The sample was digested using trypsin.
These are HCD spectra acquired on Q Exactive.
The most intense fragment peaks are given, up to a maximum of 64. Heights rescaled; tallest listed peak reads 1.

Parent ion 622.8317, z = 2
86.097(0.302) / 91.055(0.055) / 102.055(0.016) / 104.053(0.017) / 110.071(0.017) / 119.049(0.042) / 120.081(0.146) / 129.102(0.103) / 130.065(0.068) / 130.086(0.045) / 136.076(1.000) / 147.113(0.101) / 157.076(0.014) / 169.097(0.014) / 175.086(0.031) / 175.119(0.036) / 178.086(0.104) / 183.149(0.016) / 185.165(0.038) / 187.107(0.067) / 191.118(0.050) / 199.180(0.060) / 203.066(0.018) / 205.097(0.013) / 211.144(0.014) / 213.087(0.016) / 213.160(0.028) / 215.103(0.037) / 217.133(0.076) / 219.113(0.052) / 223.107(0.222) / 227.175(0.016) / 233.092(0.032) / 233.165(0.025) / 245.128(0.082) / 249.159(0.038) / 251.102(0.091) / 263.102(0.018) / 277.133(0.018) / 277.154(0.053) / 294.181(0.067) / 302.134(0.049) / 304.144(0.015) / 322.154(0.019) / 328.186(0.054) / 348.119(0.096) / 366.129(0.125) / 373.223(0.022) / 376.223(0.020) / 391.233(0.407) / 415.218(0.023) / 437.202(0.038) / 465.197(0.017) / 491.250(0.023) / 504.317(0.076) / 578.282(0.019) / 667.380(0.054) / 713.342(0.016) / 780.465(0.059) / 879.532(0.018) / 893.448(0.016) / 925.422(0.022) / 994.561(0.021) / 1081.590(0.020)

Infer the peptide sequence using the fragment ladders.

Since the precursor at m/z 622.8317 has charge 2+, its neutral mass is 1243.649 Da.

y ladder as read from the C-terminus, with water plus a proton (19.018) as the base:
y1 147.113: +128.095 = K
y2 294.181: +147.068 = F
y3 391.233: +97.052 = P
y4 504.317: +113.084 = L/I
y5 667.380: +163.063 = Y
y6 780.465: +113.085 = L/I
y7 879.532: +99.067 = V
y8 994.561: +115.029 = D
y9 1081.590: +87.029 = S
Spacing between the final y ion and MH+: 163.07 = Y

b series | from N-terminus | start H+ (1.007):
b2 251.102: +250.095 = a mass that would fit S + Y
b3 366.129: +115.027 = D
b4 465.197: +99.068 = V
b5 578.282: +113.085 = L/I

Peptide matched to the spectrum: YSDVLYLPFK, computed mass 1243.649 Da. Telling L from I takes more than these masses.

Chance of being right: 99%
Ions assigned: 136.08 (imm. Y) | 391.23 (y3) | 86.10 (imm. L/I) | 223.11 (a2) | 120.08 (imm. F) | 366.13 (b3) | 129.10 (y1-H2O) | 147.11 (y1) | 348.12 (b3-H2O) | 251.10 (b2) | 245.13 (internal PF) | 504.32 (y4) | 217.13 (internal PF-CO) | 187.11 (internal DV-CO) | 294.18 (y2) | 780.47 (y6) | 328.19 (internal DVL) | 667.38 (y5) | 277.15 (y2-NH3) | 302.13 (internal SDV) | 130.09 (y1-NH3) | 185.17 (internal VL-CO) | 437.20 (a4) | 215.10 (internal DV) | 233.09 (b2-H2O) | 213.16 (internal VL) | 491.25 (internal DVLY) | 415.22 (internal SDVL) | 373.22 (y3-H2O) | 994.56 (y8) | 376.22 (internal VLY) | 1081.59 (y9) | 578.28 (b5) | 879.53 (y7) | 203.07 (internal SD) | 465.20 (b4) | 183.15 (internal LP-CO) | 211.14 (internal LP)